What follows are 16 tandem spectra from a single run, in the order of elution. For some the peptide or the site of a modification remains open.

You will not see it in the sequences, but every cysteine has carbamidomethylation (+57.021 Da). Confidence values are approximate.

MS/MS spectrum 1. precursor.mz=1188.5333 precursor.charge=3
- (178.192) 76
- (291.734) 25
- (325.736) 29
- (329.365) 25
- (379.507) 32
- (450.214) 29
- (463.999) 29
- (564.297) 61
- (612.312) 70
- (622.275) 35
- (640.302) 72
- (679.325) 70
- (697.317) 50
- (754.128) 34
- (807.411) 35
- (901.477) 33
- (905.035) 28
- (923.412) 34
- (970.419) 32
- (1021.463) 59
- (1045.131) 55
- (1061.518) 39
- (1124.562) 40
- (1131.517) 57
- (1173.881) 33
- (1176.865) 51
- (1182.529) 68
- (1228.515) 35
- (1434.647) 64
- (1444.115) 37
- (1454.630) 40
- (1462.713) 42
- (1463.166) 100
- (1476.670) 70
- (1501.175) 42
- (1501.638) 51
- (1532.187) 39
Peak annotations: y5 564.297; y6 +D 679.325; y7 +K 807.411; b7 640.302; b8 +G 697.317; b10 +PE 923.412; b12 +AH 1131.517; b23(2+) 1228.515; b27-NH3(2+) 1434.647; a7 612.312; precursor-H2O(3+) 1182.529
Sequences that fit:
* GSSLSAHGPEAHATETHCHETEESTIKDSTTQK: 90%
Calculated mass: 3562.5866 Da
Error: -2.4 ppm
Protein: Monocarboxylate transporter 5 (SLC16A4, O15374)
Taxon: Homo sapiens
Order not fixed by the main ion series: G1-H7, P9-E10, A11-H12, A13-E23, S24-I26, S29-K33

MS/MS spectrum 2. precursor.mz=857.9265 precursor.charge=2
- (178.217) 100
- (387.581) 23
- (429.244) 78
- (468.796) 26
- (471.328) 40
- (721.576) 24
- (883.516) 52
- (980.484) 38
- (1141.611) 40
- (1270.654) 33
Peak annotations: y4 471.328; y8 883.516; y10 +EE 1141.611; y11 +E 1270.654
Sequences that fit:
* SASQAEEEPSVEPVKK: 90%
Calculated mass: 1713.8421 Da
Error: -2.1 ppm
Protein: Voltage-dependent L-type calcium channel subunit beta-2 (CACNB2, Q08289)
Taxon: Homo sapiens
Order not fixed by the main ion series: S1-A5, P9-E12, P13-K16

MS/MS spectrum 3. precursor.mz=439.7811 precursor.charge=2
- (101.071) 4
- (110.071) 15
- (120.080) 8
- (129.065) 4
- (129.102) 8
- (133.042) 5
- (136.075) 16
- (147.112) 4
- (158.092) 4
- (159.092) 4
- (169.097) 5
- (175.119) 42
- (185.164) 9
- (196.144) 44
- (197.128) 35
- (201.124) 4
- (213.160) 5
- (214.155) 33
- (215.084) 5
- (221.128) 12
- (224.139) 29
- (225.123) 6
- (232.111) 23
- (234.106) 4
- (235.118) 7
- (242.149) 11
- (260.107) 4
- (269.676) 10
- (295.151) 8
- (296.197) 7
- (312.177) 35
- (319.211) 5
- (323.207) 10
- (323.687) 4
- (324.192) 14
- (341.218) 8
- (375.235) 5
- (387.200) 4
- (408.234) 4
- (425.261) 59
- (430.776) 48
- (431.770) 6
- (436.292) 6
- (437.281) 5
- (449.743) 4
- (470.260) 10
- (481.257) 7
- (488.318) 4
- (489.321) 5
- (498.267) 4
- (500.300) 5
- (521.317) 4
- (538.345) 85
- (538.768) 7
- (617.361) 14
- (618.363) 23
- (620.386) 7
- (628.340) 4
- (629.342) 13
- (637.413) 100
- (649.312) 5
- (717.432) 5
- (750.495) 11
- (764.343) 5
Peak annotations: y1 +R 175.119; y2 +H 312.177; y3 +L 425.261; y4 +L 538.345; y4(2+) 269.676; y5 +V 637.413; y5(2+) 319.211; y6 +L 750.495; b2 +QL 242.149; b3 +V 341.218; y1-NH3 158.092; y2-NH3 295.151; y3-NH3 408.234; y4-NH3 521.317; y5-NH3 620.386; b2-H2O 224.139; b2-NH3 225.123; b3-H2O 323.207; b3-NH3 324.192; b4-H2O 436.292; a1 101.071; a2 214.155; precursor-H2O(2+) 430.776; int LV-CO 185.164; int LV 213.160; H immonium 110.071
Sequences that fit:
* QLVLLHR: 99%
Calculated mass: 877.5498 Da
Error: -2.4 ppm
Protein: Patatin-like phospholipase domain-containing protein 6 (PNPLA6, Q8IY17)
Taxon: Homo sapiens
Order not fixed by the main ion series: none

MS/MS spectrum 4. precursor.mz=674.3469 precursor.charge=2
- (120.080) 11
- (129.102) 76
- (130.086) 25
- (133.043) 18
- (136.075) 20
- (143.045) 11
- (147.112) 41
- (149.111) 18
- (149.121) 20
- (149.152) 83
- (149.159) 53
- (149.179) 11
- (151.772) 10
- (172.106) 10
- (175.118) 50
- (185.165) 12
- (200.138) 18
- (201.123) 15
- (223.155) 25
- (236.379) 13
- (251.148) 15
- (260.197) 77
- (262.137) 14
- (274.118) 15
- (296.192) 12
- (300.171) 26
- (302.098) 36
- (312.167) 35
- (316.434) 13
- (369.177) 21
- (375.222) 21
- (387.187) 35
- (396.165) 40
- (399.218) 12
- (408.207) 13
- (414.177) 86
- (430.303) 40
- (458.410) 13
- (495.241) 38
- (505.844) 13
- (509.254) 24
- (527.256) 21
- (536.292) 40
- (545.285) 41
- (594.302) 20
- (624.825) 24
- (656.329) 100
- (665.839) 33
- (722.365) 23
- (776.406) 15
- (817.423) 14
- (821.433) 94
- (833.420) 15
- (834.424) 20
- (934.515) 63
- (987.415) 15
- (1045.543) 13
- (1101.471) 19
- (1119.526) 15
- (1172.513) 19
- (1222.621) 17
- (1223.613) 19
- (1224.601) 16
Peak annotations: y1 +K 147.112; y4 +SSS 408.207; y5 +S 495.241; y6 +V 594.302; y7 +Q 722.365; y8 +V 821.433; y9 +I 934.515; y10(2+) +H 536.292; b3 +EFH 414.177; b4 +I 527.256; y1-H2O 129.102; y1-NH3 130.086; b3-H2O 396.165; b4-H2O 509.254; precursor-NH3(2+) 665.839; F immonium 120.080
Sequences that fit:
* EFHIVQVSSSSK: 99%
Calculated mass: 1346.6830 Da
Error: -2.8 ppm
Protein: Trafficking protein particle complex subunit 8 (TRAPPC8, Q9Y2L5)
Taxon: Homo sapiens
Order not fixed by the main ion series: E1-F2

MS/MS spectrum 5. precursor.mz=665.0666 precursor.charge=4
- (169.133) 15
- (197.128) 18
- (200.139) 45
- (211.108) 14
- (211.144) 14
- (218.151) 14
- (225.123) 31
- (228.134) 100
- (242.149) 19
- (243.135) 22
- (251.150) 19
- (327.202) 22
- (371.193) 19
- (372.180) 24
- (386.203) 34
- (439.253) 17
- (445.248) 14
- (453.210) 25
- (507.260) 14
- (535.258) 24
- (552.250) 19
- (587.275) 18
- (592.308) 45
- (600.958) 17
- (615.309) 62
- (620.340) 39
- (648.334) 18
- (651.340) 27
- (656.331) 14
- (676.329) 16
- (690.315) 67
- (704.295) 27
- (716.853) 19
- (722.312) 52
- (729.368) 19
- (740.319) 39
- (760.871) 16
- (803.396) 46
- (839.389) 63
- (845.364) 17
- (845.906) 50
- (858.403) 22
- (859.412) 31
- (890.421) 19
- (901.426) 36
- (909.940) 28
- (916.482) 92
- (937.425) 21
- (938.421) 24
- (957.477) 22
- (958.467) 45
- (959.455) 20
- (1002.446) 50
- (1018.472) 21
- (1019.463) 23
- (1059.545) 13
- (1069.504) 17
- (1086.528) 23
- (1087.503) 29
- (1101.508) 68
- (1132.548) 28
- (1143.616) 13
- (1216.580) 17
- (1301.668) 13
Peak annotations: y9 1059.545; y11 +LE 1301.668; y11(2+) 651.340; y12(2+) +M 716.853; y13(3+) +S 507.260; y15(2+) +GN 845.906; y16(2+) +Q 909.940; y17(2+) +V 959.455; b2 +LH 251.150; b5 +DGE 552.250; b7 +ST 740.319; b8 +V 839.389; y7-NH3(2+) 386.203; y16-NH3(2+) 901.426; b7-H2O 722.312
Sequences that fit:
* LHDGESTVQGNSMLEDRPTSNLEK: 90%
Calculated mass: 2656.2399 Da
Error: -1.0 ppm
Protein: Unconventional myosin-VIIa (MYO7A, Q13402)
Taxon: Homo sapiens
Order not fixed by the main ion series: L1-H2, D3-E5, S6-T7, G10-N11, L14-E15, D16-K24
Probable second peptide in the scan: GEGGILINSQGER/2 at m/z 665.34, with y6 690.315; y7 803.396; y8 916.482; y11 1143.616

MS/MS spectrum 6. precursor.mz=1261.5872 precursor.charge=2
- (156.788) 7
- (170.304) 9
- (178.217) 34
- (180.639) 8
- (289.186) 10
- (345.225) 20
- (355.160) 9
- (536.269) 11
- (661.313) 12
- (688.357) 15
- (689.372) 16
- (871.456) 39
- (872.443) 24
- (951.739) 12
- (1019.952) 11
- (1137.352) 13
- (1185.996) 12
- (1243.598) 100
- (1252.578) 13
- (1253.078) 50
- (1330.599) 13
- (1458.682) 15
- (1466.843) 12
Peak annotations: y3 +AAK 289.186; y6 +ENE 661.313; y8 +PI 871.456; y11 +ENE 1243.598; y12 +S 1330.599; y13 +K 1458.682; b3-NH3 355.160; precursor-H2O(2+) 1252.578; precursor-NH3(2+) 1253.078
Sequences that fit:
* QKDIFAMDDKSENEPIENEAAK: 90%
Calculated mass: 2521.1642 Da
Error: -1.7 ppm
Protein: Succinate--CoA ligase [GDP-forming] subunit beta, mitochondrial (SUCLG2, Q96I99)
Taxon: Homo sapiens
Order not fixed by the main ion series: Q1-D9, E12-E14, P15-I16, E17-E19, A20-K22

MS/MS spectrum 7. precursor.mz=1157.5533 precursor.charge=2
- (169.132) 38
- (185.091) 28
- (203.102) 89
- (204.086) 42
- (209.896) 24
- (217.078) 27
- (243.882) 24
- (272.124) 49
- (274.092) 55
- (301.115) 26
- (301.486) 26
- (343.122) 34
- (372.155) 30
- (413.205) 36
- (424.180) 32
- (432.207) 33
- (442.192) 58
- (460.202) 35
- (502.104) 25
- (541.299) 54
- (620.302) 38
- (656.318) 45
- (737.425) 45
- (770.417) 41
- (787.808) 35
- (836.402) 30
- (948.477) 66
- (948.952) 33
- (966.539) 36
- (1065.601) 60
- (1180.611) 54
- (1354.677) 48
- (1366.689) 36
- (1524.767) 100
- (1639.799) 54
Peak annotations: y2 +SP 203.102; b3 +VGD 272.124; b5 +ST 460.202; b7 +PV 656.318; b14 1354.677; b16 +AV 1524.767; b17 +D 1639.799; b20(2+) +ANA 948.477; y2-H2O 185.091; b5-H2O 442.192; a5 432.207; int DAN 301.115; int PVSEK 541.299
Sequences that fit:
* VGDSTPVSEKPVSAAVDANASESP: 90%
Calculated mass: 2313.0972 Da
Error: -2.2 ppm
Protein: Golgi reassembly-stacking protein 2 (GORASP2, Q9H8Y8)
Taxon: Homo sapiens
Order not fixed by the main ion series: V1-D3, S4-T5, P6-V7, S8-A14, A15-V16, A18-A20, S21-E22, S23-P24

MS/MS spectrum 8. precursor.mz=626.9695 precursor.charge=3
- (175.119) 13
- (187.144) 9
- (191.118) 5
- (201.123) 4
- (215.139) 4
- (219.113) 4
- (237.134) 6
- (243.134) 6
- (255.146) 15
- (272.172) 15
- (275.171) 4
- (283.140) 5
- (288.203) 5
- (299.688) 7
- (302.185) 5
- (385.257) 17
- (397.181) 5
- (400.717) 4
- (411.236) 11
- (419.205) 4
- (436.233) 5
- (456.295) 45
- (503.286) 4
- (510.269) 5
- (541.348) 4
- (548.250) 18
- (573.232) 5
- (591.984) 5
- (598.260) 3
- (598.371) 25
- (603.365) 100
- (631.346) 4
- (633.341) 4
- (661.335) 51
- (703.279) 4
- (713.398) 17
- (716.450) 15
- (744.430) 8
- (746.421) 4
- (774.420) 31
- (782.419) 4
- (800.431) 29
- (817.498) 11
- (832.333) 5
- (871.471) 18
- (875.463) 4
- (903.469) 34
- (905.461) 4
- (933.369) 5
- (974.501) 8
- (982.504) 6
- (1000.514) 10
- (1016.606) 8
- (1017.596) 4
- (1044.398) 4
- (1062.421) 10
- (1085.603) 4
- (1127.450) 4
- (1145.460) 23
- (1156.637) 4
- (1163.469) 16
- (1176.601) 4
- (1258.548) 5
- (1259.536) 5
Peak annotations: y1 +R 175.119; y2 +P 272.172; y3 +L 385.257; y4 +A 456.295; y5 +F 603.365; y5(2+) 302.185; y6 +I 716.450; y7 +T 817.498; b7 703.279; b8 +E 832.333; b9 +T 933.369; b10 +E 1062.421; b11 +T 1163.469; y2-NH3 255.146; b10-H2O 1044.398; b11-H2O 1145.460; b11-H2O(2+) 573.232; b12-H2O 1258.548; b12-NH3 1259.536; int TI-CO 187.144; int FA-CO 191.118; int TI 215.139; int FA 219.113
Sequences that fit:
* GGSSYNHETETIFALPR: 99%
Calculated mass: 1877.8908 Da
Error: -2.2 ppm
Protein: Bridge-like lipid transfer protein family member 1 (BLTP1, Q2LD37)
Taxon: Homo sapiens
Order not fixed by the main ion series: G1-H7

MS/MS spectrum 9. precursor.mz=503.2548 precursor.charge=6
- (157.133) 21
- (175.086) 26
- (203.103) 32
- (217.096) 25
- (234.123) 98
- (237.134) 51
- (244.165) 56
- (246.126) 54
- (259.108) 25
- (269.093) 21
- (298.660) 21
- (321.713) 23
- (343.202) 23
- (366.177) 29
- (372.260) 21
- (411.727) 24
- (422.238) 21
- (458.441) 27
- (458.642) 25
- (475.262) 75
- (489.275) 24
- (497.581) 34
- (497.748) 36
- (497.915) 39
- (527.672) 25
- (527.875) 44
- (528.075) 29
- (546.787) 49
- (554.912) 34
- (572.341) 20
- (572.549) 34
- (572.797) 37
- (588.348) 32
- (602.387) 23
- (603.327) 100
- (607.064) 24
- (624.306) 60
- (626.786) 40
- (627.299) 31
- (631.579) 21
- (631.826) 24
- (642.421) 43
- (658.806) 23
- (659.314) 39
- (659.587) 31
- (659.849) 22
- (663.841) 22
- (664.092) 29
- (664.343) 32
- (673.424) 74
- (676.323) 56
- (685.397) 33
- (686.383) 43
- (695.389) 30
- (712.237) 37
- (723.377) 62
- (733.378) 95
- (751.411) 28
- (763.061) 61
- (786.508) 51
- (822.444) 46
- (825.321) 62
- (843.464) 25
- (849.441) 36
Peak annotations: y2 +PK 244.165; y3 +K 372.260; y5 +AE 572.341; y6 +N 686.383; y7 +Y 849.441; y8(2+) +K 489.275; y9(2+) +D 546.787; y10(2+) +L 603.327; y12(2+) +AL 695.389; y20(3+) 763.061; a2 234.123; int EVH 366.177
Sequences that fit:
* NFTEVHPDYGSHIQALLDKYNAEKPK: 90%
Calculated mass: 3013.4934 Da
Error: -2.7 ppm
Protein: Catalase (CAT, P04040)
Taxon: Homo sapiens
Order not fixed by the main ion series: N1-H6, P7-Q14, A15-L16, A22-E23, P25-K26

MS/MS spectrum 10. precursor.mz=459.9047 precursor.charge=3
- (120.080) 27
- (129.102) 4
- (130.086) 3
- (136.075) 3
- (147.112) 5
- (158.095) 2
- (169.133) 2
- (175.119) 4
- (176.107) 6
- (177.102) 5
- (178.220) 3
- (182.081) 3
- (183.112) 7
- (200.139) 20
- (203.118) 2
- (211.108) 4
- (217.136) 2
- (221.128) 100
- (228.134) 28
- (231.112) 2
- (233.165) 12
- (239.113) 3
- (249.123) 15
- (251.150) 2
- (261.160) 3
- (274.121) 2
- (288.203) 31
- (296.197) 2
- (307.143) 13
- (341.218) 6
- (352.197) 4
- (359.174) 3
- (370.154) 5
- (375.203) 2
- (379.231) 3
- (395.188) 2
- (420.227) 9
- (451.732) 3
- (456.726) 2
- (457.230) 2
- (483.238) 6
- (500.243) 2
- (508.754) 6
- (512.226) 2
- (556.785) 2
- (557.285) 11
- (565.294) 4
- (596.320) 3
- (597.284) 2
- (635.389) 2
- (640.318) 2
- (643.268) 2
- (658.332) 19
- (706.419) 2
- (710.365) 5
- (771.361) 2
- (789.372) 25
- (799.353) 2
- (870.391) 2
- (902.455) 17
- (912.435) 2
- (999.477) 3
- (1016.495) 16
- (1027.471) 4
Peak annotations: y1 +K 147.112; y2 +C 307.143; y3 +I 420.227; y4 +H 557.285; y5 +T 658.332; y6 +M 789.372; y6(2+) 395.188; y7 +L 902.455; y7(2+) 451.732; y8 +N 1016.495; y8(2+) 508.754; y9(2+) +I 565.294; b2 +TF 249.123; y1-H2O 129.102; y1-NH3 130.086; y5-H2O 640.318; y6-H2O 771.361; y8-NH3 999.477; y8-NH3(2+) 500.243; y9-NH3(2+) 556.785; b2-H2O 231.112; a2 221.128; int IN-CO 200.139; int IN 228.134; int FI-CO 233.165; int TH 239.113; int HI 251.150; int FI 261.160; int IC 274.121; int INL 341.218; int THI 352.197; int NLM 359.174; int MTH 370.154; int FIN 375.203; int LMTH 483.238; int THIC 512.226; F immonium 120.080
Sequences that fit:
* TFINLMTHICK: 99%
Calculated mass: 1376.6945 Da
Error: -1.6 ppm
Protein: V-type proton ATPase subunit H (ATP6V1H, Q9UI12)
Taxon: Homo sapiens
Order not fixed by the main ion series: T1-F2

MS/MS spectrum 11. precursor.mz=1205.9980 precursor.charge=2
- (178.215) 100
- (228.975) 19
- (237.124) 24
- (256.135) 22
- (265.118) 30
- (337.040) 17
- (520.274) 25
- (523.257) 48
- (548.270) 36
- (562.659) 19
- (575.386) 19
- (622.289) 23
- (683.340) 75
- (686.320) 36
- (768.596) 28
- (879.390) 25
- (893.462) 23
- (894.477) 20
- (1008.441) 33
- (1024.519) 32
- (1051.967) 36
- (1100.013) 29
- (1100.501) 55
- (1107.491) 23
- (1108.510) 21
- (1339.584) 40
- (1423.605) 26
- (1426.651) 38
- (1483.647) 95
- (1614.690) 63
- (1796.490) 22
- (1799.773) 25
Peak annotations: y6 622.289; y8 +EQ 879.390; y9 +E 1008.441; y10 +V 1107.491; y12 +TM 1339.584; y13 +S 1426.651; y14 +G 1483.647; y15 +M 1614.690; y17 +NA 1799.773; b2 +TY 265.118; a2 237.124
Sequences that fit:
* TYMSENAMGSTMVEEQFAGGDR: 90%
Calculated mass: 2409.9875 Da
Error: -2.5 ppm
Protein: GPI-anchor transamidase component GPAA1 (GPAA1, O43292)
Taxon: Homo sapiens
Order not fixed by the main ion series: T1-Y2, M3-E5, N6-A7, T11-M12, E15-Q16, F17-R22

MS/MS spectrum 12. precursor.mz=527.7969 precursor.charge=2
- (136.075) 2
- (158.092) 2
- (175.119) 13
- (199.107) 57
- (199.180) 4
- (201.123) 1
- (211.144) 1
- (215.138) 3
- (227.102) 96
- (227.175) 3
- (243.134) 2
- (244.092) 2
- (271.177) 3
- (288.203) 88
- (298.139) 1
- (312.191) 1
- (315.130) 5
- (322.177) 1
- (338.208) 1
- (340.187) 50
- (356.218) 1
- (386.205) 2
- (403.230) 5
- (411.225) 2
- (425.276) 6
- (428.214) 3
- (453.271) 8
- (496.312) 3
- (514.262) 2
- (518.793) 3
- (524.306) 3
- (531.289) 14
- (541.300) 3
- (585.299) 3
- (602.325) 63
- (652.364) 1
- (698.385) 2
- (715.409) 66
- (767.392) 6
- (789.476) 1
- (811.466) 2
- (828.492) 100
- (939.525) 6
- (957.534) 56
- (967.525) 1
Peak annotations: y1 +R 175.119; y5 602.325; y6 +L 715.409; y7 +L 828.492; b2 +EP 227.102; b3 +L 340.187; b4 +L 453.271; y1-NH3 158.092; y5-NH3 585.299; y6-NH3 698.385; y7-NH3 811.466; b3-H2O 322.177; a2 199.107; a3 312.191; a4 425.276; precursor-H2O(2+) 518.793; int LL-CO 199.180; int PL 211.144; int LL 227.175; int KDPS 428.214
Sequences that fit:
* EPLLKDPSR: 35%
* PELKLDPSR: 35%
* other: 30%

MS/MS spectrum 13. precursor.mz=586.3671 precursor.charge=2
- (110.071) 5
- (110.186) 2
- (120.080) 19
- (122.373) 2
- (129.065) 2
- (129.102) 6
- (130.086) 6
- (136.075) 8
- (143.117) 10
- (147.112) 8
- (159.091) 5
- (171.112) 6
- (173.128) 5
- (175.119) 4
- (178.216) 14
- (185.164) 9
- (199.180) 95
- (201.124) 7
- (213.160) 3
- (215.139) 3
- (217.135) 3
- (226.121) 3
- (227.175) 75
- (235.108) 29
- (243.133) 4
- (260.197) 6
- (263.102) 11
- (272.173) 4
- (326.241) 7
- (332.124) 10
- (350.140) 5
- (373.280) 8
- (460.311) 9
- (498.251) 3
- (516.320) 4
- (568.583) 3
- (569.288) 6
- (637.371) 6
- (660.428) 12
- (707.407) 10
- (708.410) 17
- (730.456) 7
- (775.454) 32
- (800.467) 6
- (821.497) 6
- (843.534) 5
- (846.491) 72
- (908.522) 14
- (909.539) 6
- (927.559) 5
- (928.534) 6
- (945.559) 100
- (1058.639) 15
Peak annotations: y1 +K 147.112; y2 +L 260.197; y3 +L 373.280; y4 +S 460.311; y6 +SL 660.428; y7 +D 775.454; y8 +A 846.491; y9 +V 945.559; y10 +L 1058.639; b2 +IL 227.175; b3 +V 326.241; y1-H2O 129.102; y1-NH3 130.086; y9-NH3 928.534; a2 199.180; int VA-CO 143.117; int VA 171.112; int SL-CO 173.128; int LV-CO 185.164; int SL 201.124; int LV 213.160
Sequences that fit:
* ILVADSLSLLK: 99%
Calculated mass: 1170.7224 Da
Error: -2.3 ppm
Protein: Vacuolar protein sorting-associated protein 41 homolog (VPS41, P49754)
Taxon: Homo sapiens
Order not fixed by the main ion series: S6-L7

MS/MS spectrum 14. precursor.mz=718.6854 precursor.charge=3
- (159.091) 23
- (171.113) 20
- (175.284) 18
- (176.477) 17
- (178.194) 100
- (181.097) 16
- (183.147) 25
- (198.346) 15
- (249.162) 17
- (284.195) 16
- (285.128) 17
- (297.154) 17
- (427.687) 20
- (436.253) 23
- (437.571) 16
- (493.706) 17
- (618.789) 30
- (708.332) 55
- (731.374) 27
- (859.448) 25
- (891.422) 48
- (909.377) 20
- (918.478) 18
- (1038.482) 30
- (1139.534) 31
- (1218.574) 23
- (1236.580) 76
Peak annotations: y5 731.374; y6 +C 891.422; y7 +F 1038.482; y8 +T 1139.534; y9 +P 1236.580; y9(2+) 618.789; b8 708.332; b10 +PL 918.478; y9-H2O 1218.574; int PAQ 297.154; int PGAPL 436.253; W immonium 159.091
Sequences that fit:
* EGPAQPGAPLPTFCWEQIR: 90%
Calculated mass: 2153.0364 Da
Error: -0.9 ppm
Protein: Fatty acid desaturase 3 (FADS3, Q9Y5Q0)
Taxon: Homo sapiens
Order not fixed by the main ion series: E1-A8, P9-L10, W15-R19

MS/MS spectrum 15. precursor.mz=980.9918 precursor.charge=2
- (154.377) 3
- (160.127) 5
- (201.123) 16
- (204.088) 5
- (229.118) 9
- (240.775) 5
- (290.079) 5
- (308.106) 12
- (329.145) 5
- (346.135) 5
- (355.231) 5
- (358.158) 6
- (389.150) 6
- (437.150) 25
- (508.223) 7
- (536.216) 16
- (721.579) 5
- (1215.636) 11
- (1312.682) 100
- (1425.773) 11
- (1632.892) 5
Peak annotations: y11 1215.636; y12 +P 1312.682; y13 +I 1425.773; b2 +FC 308.106; b3 +E 437.150; b4 +V 536.216; a4 508.223; int EV-CO 201.123; int EV 229.118; int CE 290.079; int CEV 389.150
Sequences that fit:
* FCEVIPGLNDTAENLLR: 90%
Calculated mass: 1959.9724 Da
Error: -1.7 ppm
Protein: Inositol-3-phosphate synthase 1 (ISYNA1, Q9NPH2)
Taxon: Homo sapiens
Order not fixed by the main ion series: F1-C2, G7-R17

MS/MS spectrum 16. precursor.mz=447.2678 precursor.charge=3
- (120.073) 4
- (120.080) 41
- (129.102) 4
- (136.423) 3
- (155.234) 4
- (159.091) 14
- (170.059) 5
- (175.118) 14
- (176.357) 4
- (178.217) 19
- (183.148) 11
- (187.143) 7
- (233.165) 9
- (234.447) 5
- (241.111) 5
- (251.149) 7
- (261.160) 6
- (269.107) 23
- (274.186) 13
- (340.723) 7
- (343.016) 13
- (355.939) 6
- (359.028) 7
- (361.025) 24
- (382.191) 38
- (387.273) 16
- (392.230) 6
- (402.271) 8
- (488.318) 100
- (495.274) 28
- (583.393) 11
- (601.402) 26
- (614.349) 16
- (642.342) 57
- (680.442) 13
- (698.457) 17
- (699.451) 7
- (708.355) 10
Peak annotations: y1 +R 175.118; y2 +V 274.186; y3 +L 387.273; y4 +T 488.318; y5 +L 601.402; y6 +P 698.457; b2 +MH 269.107; b3 +L 382.191; b4 +L 495.274; b5 +F 642.342; y5-H2O 583.393; y6-H2O 680.442; y6-H2O(2+) 340.723; a2 241.111; a5 614.349; int LF-CO 233.165; int HL 251.149; int LF 261.160; F immonium 120.080
Sequences that fit:
* MHLLFPLTLVR: 99%
Calculated mass: 1338.7846 Da
Error: -2.3 ppm
Protein: Transmembrane protein 59 (TMEM59, Q9BXS4)
Taxon: Homo sapiens
Order not fixed by the main ion series: M1-H2

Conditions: Biological source: Homo sapiens. Sample details: material: retinal pigment epithelium, organelle-enriched fraction; clinical group: early AMD (Minnesota Grading System stage 2). Digestion protease: trypsin. Acquisition instrument: Orbitrap Fusion Lumos.